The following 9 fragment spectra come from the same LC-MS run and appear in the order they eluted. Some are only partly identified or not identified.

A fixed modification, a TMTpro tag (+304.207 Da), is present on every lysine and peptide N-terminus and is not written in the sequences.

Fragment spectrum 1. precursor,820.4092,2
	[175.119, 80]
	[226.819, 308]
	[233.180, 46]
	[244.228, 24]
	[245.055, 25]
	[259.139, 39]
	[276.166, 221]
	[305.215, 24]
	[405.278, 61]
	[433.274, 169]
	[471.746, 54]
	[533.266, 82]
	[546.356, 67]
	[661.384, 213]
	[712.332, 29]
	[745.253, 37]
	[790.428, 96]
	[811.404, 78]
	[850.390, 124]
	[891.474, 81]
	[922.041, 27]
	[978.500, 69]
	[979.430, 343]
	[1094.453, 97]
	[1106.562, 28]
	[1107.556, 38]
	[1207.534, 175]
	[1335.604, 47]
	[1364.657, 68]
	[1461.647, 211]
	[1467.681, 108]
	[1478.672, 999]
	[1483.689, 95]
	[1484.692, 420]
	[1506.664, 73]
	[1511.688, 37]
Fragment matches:
y1+ 175.119
y2+ 276.166
y4+ 533.266
y7+ 850.390
y8+ 979.430
y9+ 1094.453
y10+ 1207.534
b1+ 433.274
b2+ 546.356
b3+ 661.384
b4+ 790.428
b5+ 891.474
b6+ 978.500
b7+ 1107.556
b9+ 1364.657
y2-NH3+ 259.139
a1+ 405.278
precursor-H2O++ 811.404
intact tag 305.215
Suggested sequence: QLDETSQ[Deamidated]QETR, probability 90%; or QLDETSQQ[Deamidated]ETR, probability 5%

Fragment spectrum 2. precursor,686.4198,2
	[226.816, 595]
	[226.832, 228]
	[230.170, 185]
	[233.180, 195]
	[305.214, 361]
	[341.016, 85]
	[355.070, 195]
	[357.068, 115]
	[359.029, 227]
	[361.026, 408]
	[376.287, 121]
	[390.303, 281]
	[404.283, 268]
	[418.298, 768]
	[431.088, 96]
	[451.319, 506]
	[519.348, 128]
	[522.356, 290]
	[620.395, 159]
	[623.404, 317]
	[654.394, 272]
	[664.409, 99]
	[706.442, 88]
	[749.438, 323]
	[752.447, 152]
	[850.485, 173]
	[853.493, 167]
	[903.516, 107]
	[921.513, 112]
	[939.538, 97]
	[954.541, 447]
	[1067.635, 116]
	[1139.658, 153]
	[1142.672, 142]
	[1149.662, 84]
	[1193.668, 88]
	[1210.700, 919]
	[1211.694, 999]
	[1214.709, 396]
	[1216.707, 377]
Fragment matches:
y1+ 451.319
y2+ 522.356
y3+ 623.404
y4+ 752.447
y5+ 853.493
y6+ 954.541
b1+ 418.298
b2+ 519.348
b3+ 620.395
b4+ 749.438
b5+ 850.485
b6+ 921.513
b6-H2O+ 903.516
a1+ 390.303
intact tag 305.214
Suggested sequence: ITTQ[Deamidated]TAK, probability 99%

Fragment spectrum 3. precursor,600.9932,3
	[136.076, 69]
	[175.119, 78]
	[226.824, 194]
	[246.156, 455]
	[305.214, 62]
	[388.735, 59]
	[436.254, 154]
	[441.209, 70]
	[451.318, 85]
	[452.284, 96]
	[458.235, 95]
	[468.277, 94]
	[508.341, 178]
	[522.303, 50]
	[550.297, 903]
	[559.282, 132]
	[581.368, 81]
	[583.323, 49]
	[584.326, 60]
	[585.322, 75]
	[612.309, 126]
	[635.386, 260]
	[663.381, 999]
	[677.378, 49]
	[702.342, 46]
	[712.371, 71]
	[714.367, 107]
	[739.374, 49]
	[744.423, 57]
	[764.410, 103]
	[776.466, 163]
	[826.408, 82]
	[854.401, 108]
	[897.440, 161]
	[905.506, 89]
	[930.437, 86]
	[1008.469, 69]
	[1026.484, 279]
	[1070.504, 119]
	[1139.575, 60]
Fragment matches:
y1+ 175.119
y2+ 246.156
y4+ 458.235
y5+ 559.282
b1+ 436.254
b2+ 550.297
b3+ 663.381
b4+ 776.466
y4-NH3+ 441.209
y6-H2O+ 612.309
y8-NH3+ 826.408
y9-NH3+ 897.440
y10-NH3+ 1008.469
a2+ 522.303
a3+ 635.386
intact tag 305.214
Suggested sequence: MNIIE[Dehydrated]ANVATPDAR, probability 35%; or MNIIEANVAT[Dehydrated]PDAR, probability 25%

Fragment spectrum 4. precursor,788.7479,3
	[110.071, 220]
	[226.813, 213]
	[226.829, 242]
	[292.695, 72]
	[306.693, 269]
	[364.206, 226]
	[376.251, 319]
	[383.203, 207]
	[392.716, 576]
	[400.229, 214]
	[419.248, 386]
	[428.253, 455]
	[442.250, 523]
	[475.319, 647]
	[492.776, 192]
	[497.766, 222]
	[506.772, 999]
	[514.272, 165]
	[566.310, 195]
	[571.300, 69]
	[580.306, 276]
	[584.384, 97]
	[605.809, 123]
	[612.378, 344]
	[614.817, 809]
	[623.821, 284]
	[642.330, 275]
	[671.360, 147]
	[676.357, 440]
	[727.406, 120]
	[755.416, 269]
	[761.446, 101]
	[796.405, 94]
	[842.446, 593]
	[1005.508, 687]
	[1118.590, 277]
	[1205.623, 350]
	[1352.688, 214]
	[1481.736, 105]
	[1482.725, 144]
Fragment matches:
y3+ 400.229
y4+ 514.272
y5+ 642.330
y6+ 755.416
y7+ 842.446
y8+ 1005.508
y9+ 1118.590
y10+ 1205.623
y11+ 1352.688
y12+ 1481.736
b1+ 376.251
b2+ 475.319
b3+ 612.378
b3++ 306.693
b4+ 727.406
b4++ 364.206
b5++ 392.716
b6++ 442.250
b7++ 506.772
b8++ 580.306
b9++ 623.821
y3-NH3+ 383.203
b7-H2O++ 497.766
b8-H2O++ 571.300
b9-H2O++ 614.817
b10-H2O++ 671.360
b12-H2O++ 796.405
a3+ 584.384
imm. H 110.071
Suggested sequence: AVHN[Deamidated]GVEFSLYSIQNPQR, probability 99%

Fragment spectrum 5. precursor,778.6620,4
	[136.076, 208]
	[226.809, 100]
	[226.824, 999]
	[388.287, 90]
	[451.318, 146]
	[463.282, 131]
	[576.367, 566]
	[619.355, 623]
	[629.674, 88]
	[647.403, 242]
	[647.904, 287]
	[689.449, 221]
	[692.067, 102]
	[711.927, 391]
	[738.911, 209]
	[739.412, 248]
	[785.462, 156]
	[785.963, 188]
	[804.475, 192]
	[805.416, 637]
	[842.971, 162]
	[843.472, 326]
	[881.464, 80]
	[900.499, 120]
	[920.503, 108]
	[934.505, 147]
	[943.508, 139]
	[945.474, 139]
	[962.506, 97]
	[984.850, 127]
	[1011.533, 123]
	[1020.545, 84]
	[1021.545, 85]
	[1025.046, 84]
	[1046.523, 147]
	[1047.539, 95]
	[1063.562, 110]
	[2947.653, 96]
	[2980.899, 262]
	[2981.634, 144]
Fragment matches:
y5+ 619.355
y7+ 805.416
b2+ 463.282
b3+ 576.367
b4+ 689.449
b5+ 804.475
b7++ 647.403
b8++ 711.927
b9++ 785.462
b10++ 842.971
y8-H2O+ 943.508
imm. Y 136.076
b7++ M+1 647.904
b9++ M+1 785.963
b10++ M+1 843.472
Suggested sequence: GTLIDGKEFDN[Deamidated]SYTRGEPLSFR, probability 55%; or GTLIDGKEFDNSYTRGEPLSFR via the M+1 peak, probability 30%

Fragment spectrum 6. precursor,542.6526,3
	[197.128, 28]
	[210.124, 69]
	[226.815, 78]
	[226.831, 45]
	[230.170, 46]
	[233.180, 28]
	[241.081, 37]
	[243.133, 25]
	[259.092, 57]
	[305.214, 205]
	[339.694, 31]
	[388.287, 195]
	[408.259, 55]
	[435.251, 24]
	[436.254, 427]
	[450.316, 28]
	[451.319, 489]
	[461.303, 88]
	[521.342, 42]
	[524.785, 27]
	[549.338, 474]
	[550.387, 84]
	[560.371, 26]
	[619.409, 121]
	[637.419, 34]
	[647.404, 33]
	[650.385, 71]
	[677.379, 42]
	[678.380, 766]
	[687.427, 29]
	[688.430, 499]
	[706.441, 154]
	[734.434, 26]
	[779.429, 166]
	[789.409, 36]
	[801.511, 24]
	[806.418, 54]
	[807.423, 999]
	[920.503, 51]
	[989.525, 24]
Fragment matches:
y1+ 451.319
y2+ 550.387
y3+ 637.419
y4+ 706.441
b1+ 436.254
b2+ 549.338
b3+ 678.380
b4+ 807.423
b5+ 920.503
b6+ 989.525
y3-H2O+ 619.409
y4-H2O+ 688.430
y5-H2O+ 801.511
b4-H2O+ 789.409
a1+ 408.259
a2+ 521.342
a3+ 650.385
a4+ 779.429
EE-H2O internal 241.081
LE internal 243.133
EE internal 259.092
intact tag 305.214
Suggested sequence: MLEEIS[Dehydrated]SVK, probability 50%; or MLEEISS[Dehydrated]VK, probability 40%

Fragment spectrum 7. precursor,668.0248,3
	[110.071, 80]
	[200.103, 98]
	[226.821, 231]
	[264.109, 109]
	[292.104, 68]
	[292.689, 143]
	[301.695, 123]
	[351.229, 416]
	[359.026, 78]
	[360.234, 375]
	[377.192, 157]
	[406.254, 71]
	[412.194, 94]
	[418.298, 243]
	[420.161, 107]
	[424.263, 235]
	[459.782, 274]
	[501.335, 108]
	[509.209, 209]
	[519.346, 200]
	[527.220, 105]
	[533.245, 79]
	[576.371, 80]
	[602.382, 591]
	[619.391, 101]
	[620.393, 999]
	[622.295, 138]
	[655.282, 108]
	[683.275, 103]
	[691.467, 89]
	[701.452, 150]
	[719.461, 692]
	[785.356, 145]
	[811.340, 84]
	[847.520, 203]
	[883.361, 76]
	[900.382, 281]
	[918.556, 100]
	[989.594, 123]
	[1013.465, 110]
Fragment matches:
y4+ 412.194
y5+ 509.209
y6+ 622.295
y7+ 785.356
y8+ 900.382
y9+ 1013.465
b1+ 418.298
b2+ 519.346
b3+ 620.393
b4+ 719.461
b5+ 847.520
b6+ 918.556
b7+ 989.594
y2-H2O+ 200.103
y8-NH3+ 883.361
b2-H2O+ 501.335
b3-H2O+ 602.382
b4-H2O+ 701.452
a4+ 691.467
N[Ammonia-loss]GH internal 292.104
N[Ammonia-loss]GHQ internal 420.161
imm. H 110.071
Suggested sequence: ITTVQAAIDYIN[Ammonia-loss]GHQA, probability 75%

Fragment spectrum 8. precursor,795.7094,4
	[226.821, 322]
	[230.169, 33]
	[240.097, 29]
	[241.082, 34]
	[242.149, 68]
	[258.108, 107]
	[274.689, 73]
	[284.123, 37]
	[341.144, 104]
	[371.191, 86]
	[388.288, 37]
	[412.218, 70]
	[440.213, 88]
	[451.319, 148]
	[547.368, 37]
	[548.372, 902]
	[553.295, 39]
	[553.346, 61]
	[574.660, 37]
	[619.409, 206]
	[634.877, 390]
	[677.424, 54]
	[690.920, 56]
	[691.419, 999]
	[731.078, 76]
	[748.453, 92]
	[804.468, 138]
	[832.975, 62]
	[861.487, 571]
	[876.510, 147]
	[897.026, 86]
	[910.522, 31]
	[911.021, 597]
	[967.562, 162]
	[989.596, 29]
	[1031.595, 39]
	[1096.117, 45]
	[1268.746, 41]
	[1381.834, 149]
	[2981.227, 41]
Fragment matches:
y1+ 451.319
y2+ 548.372
y2++ 274.689
y3+ 619.409
y4+ 748.453
y6+ 876.510
y7+ 989.596
b5++ 553.346
b6+ 1268.746
b6++ 634.877
b7+ 1381.834
b7++ 691.419
b9++ 804.468
b10++ 832.975
b11++ 861.487
b12++ 911.021
b13++ 967.562
b14++ 1031.595
b15++ 1096.117
QE-H2O internal 240.097
IQ internal 242.149
QE internal 258.108
PEG internal 284.123
PEGG internal 341.144
IQE internal 371.191
PEGGV internal 440.213
PEGGVI internal 553.295
Suggested sequence: T[Dehydrated]KDGIYLPEGGVIQEIGAEAPK, probability 45%; or TKD[Dehydrated]GIYLPEGGVIQEIGAEAPK, probability 40%

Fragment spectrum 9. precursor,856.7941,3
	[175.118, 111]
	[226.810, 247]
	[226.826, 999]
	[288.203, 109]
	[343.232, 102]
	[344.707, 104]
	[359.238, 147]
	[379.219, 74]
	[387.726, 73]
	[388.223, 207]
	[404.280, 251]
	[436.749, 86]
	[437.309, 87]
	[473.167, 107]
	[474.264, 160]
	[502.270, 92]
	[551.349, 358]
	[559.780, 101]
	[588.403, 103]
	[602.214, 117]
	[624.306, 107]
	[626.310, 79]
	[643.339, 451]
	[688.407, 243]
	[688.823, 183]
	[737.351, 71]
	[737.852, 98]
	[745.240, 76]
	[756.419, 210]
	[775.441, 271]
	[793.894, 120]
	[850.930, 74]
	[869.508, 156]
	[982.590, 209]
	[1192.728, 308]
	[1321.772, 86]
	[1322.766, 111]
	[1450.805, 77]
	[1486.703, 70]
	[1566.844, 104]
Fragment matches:
y1+ 175.118
y2+ 288.203
y5+ 643.339
y6+ 756.419
y7+ 869.508
y8+ 982.590
y10+ 1192.728
y11+ 1321.772
y12+ 1450.805
b1+ 404.280
b2+ 551.349
b3+ 688.407
b3++ 344.707
b4+ 775.441
b4++ 388.223
b5++ 436.749
b6++ 502.270
b7++ 559.780
b8++ 624.306
b9++ 688.823
b10++ 737.351
b11++ 793.894
y5-NH3+ 626.310
b4-H2O++ 379.219
PLLL internal 437.309
PMN[Deamidated]E internal 473.167
PMN[Deamidated]EE internal 602.214
b10++ M+1 737.852
y11+ M+1 1322.766
Suggested sequence: VFHSPMN[Deamidated]EEPLLLIPEELR, probability 99%

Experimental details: The protein sample was treated with trypsin for digestion. MS instrument: Orbitrap Fusion Lumos.